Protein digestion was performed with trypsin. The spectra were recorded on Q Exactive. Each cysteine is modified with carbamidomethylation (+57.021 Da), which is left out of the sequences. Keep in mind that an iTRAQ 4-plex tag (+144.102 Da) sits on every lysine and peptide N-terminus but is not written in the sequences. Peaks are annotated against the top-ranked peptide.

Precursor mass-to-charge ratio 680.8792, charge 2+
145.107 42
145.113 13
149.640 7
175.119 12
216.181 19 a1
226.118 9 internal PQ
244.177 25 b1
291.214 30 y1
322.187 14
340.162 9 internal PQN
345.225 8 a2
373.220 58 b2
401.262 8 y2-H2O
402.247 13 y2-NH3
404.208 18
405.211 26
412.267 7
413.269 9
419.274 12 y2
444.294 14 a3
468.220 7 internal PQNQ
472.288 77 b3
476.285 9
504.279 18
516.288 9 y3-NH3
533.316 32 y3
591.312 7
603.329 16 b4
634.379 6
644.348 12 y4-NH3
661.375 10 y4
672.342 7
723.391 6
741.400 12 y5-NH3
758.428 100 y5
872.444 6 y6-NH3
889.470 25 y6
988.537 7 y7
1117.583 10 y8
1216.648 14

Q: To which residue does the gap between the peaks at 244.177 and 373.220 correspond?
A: gap=129.043; residue=glutamate (E); residue mass=129.043

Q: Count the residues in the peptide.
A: 9 amino acid residues.

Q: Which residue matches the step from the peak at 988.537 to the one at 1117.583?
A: The two peaks differ by 129.046; this matches glutamate (E), residue mass 129.043.

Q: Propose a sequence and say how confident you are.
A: VEVMPQNQK
Reliability: 99%
Also possible: nothing close

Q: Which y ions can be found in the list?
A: y1, y2, y3, y4, y5, y6, y7 and y8.

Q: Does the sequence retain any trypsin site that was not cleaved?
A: No.